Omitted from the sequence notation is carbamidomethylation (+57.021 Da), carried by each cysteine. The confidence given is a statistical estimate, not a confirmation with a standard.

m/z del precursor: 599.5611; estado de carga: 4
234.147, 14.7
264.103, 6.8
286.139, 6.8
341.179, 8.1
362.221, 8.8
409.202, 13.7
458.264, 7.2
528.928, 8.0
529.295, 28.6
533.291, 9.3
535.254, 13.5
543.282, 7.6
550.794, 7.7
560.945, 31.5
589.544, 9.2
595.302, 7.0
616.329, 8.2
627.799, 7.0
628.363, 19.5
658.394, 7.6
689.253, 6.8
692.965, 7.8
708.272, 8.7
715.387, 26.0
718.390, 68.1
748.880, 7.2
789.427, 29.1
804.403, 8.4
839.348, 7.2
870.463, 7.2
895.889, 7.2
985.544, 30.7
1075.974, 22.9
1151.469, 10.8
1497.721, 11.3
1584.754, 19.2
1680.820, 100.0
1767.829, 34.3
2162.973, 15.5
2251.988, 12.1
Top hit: IKETGVSPSFDEMKEALDLASK
Confidence: 0.90
Formula: C104H171N25O37S
Calculated mass: 2394.1988 Da
Precursor error: +6.9 ppm
Share of listed intensity explained: 43%
Protein's organism: Caulobacter vibrioides
Observed mass: 2394.215 Da
Order taken from the database: I1-G5, P8-S9, F10-L17, D18-A20, S21-K22
Explained peaks:
234.147	y2+
341.179	internal GVSP
529.295	b5+
533.291	y5+
560.945	y15+++
595.302	prec-NH3++++
628.363	b6+
715.387	b7+
748.880	y13++
1680.820	y15+
1767.829	y16+

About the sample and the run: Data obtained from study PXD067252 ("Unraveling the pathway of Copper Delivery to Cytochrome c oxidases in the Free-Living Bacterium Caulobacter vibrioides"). In terms of species, the sample is from Caulobacter vibrioides NA1000. Conditions of this sample: strain: NA1000; material: whole cells. Protein cleavage by trypsin. Instrument = timsTOF Pro.